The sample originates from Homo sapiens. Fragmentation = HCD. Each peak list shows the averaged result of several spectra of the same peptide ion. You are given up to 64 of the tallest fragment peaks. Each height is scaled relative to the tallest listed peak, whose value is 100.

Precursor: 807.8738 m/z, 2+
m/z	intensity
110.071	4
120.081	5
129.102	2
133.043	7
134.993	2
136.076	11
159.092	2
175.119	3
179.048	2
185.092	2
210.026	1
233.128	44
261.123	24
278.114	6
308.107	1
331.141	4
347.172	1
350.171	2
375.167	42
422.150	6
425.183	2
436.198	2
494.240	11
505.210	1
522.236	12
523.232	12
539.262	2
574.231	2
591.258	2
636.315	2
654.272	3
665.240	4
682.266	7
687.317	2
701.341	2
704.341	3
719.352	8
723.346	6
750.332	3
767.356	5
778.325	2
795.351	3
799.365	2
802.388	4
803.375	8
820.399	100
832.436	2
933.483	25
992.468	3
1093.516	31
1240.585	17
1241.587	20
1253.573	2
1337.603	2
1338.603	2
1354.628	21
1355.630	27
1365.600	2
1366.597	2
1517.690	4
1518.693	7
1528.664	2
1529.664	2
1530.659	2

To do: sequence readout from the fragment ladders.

The precursor, m/z 807.8738 with charge state 2+, has neutral mass 1613.733 Da.

Take water plus a proton (19.018) as the start and read the y series from the C-terminus:
y? 436.198: +417.180 = a gap of unknown composition
y? 523.232: +87.034 = S
y? 636.315: +113.083 = L/I
y? 723.346: +87.031 = S
y? 820.399: +97.053 = P
y? 933.483: +113.084 = L/I
y? 1093.516: +160.033 = a gap that may be C + G (this step gives no order)
y? 1240.585: +147.069 = F
y? 1354.628: +114.043 = N
y? 1517.690: +163.062 = Y
Remainder from the last y ion to MH+: 97.05 = P

Series: b; read from: N-terminus; start: a proton (1.007):
b2 261.123: +260.116 = a gap that may be L/I + M(+15.99), or P + Y (this step gives no order)
b3 375.167: +114.044 = N
b4 522.236: +147.069 = F
b? 682.266: +160.030 = a gap that may be C + G (this step gives no order)
b? 795.351: +113.085 = L/I

Combined: PYNF(160.030 Da)LPSLS(417.180 Da). These steps give only the mass of each gap. L = Leu or Ile.

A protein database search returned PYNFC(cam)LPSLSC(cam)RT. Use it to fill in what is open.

Gap 160.030 -> C(cam) (160.031)
Gap 417.180 -> C(cam)RT (417.179)
Its calculated mass is 1613.733 Da, and the precursor gives 1613.733.

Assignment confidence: 99%
Fragment annotation:
* 436.198 = y3
* 523.232 = y4
* 636.315 = y5
* 723.346 = y6
* 820.399 = y7
* 933.483 = y8
* 1093.516 = y9
* 1240.585 = y10
* 1354.628 = y11
* 1517.690 = y12
* 261.123 = b2
* 375.167 = b3
* 522.236 = b4
* 682.266 = b5
* 795.351 = b6
* 802.388 = y7-H2O
* 803.375 = y7-NH3
* 1337.603 = y11-NH3
* 505.210 = b4-NH3
* 665.240 = b5-NH3
* 778.325 = b6-NH3
* 233.128 = a2
* 347.172 = a3
* 494.240 = a4
* 654.272 = a5
* 767.356 = a6
* 799.365 = parent-NH3^2
* 185.092 = internal PS
* 278.114 = internal YN
* 308.107 = internal FC(cam)
* 422.150 = internal NFC(cam)
* 425.183 = internal YNF
* 701.341 = internal PSLSC(cam)R
* 120.081 = imm(F)
* 133.043 = imm(C(cam))
* 136.076 = imm(Y)
* 1241.587 = y10 isotope
* 1338.603 = y11-NH3 isotope
* 1355.630 = y11 isotope
* 1518.693 = y12 isotope